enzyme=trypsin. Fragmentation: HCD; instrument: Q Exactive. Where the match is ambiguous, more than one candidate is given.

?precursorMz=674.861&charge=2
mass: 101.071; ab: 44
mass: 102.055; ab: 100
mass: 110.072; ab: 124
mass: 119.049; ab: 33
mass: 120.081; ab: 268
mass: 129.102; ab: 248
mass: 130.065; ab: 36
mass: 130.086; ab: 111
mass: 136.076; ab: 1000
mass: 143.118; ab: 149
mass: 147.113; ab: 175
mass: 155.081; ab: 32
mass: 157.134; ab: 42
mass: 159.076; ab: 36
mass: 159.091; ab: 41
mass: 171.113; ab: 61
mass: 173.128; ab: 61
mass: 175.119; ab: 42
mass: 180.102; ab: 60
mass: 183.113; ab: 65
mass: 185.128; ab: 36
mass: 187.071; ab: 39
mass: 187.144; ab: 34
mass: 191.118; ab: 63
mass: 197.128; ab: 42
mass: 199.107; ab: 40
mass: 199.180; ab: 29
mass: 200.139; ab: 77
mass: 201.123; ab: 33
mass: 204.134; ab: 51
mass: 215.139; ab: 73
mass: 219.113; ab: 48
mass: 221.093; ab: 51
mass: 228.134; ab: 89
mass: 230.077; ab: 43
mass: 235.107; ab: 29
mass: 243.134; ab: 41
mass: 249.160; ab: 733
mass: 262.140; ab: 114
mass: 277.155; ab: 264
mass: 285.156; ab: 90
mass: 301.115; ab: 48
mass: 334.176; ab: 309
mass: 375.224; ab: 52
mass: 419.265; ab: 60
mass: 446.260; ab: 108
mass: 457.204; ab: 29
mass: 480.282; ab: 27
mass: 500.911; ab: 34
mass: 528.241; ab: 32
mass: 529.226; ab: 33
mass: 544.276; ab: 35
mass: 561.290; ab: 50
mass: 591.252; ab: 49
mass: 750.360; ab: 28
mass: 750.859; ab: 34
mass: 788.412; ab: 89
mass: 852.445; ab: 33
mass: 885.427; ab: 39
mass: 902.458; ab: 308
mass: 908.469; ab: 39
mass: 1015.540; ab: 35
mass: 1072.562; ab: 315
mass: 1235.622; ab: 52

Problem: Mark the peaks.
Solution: y(1) at 147.11; y(2) at 262.14; y(3) at 375.22; y(4) at 446.26; y(5) at 561.29; y(7) at 788.41; y(8) at 902.46; y(9) at 1015.54; y(10) at 1072.56; y(11) at 1235.62; b(2) at 277.16; b(3) at 334.18; y(1)-H2O at 129.10; y(1)-NH3 at 130.09; y(8)-NH3 at 885.43; b(5)-NH3 at 544.28; a(2) at 249.16; int(GI-CO) at 143.12; int(AL-CO) at 157.13; int(DA-CO) at 159.08; int(GI) at 171.11; int(AL) at 185.13; int(DA) at 187.07; int(IN-CO) at 200.14; int(YG) at 221.09; int(IN) at 228.13; int(ND) at 230.08; int(GIN) at 285.16; int(NDA) at 301.12; int(NIND) at 457.20; imm. Y at 136.08

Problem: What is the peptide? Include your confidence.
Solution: LYGININDALDK [0.99]

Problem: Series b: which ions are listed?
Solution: b2 and b3.

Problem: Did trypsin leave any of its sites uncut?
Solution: None.